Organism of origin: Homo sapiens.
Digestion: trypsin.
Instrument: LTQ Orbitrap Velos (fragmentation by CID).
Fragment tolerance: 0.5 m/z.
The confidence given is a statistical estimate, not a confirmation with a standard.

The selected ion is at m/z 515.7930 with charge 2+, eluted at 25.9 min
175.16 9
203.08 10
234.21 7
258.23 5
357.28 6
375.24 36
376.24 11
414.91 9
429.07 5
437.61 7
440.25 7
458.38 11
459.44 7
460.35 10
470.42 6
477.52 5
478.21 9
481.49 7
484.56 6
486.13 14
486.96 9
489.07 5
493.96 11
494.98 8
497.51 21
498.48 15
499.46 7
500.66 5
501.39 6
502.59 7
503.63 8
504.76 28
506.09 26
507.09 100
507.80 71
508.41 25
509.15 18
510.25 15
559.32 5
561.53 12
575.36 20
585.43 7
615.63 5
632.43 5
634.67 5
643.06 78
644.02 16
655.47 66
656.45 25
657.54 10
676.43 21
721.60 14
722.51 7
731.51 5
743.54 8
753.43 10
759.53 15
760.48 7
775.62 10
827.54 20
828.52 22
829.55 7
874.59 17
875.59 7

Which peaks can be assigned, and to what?
- y1, 175.16
- y3, 375.24
- y5, 575.36
- y7, 874.59
- b6, 743.54
- y3-H2O, 357.28
- a7, 828.52
- p-H2O 2+, 507.09
- y3 isotope, 376.24
- y7 isotope, 875.59

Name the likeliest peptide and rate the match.
RWLAESLR
Match confidence: 98%